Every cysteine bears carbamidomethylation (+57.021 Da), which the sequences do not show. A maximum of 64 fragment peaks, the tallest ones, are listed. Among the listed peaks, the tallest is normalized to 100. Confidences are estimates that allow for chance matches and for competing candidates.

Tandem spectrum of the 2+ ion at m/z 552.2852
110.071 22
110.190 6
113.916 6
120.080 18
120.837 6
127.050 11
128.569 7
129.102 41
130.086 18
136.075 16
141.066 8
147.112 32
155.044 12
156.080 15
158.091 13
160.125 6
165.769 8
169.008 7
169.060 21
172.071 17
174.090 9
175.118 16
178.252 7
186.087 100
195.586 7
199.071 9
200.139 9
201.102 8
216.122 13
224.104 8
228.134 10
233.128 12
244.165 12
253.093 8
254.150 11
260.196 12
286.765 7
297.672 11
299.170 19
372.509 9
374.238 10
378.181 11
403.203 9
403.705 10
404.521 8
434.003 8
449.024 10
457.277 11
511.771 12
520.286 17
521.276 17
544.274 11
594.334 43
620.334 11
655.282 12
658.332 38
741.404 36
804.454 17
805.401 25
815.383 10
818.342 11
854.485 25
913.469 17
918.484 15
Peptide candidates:
- ANLFHM[+15.9949]NLK (confidence 99%)
Formula: C49H78N14O13S | Mass error: -3.2 ppm | Matched intensity: 55% | Backbone bonds with an ion: 7 of 8 | Taxon: Flavobacterium johnsoniae | Peptide ends: one end was not made by the enzyme
Peak labels: 186.087 -> b(2) | 594.334 -> y(5)-CH4SO | 129.102 -> y(1)-H2O | 658.332 -> y(5) | 741.404 -> y(6)-CH4SO | 147.112 -> y(1) | 854.485 -> y(7)-CH4SO | 805.401 -> y(6) | 110.071 -> H immonium | 169.060 -> b(2)-NH3 | 299.170 -> b(3) | 130.086 -> y(1)-NH3 | 120.080 -> F immonium | 521.276 -> y(4) | 520.286 -> precursor-CH4SO++ | 918.484 -> y(7) | 158.091 -> a(2) | 260.196 -> y(2) | 457.277 -> y(4)-CH4SO | 374.238 -> y(3) | 403.203 -> y(6)++

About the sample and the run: Sample source (organism): Flavobacterium johnsoniae UW101. Conditions of this sample: strain: UW101; extract: SDS-PAGE gel bands, trypsin digest. The peptides result from digestion with trypsin. Spectra were acquired on Orbitrap Fusion Lumos.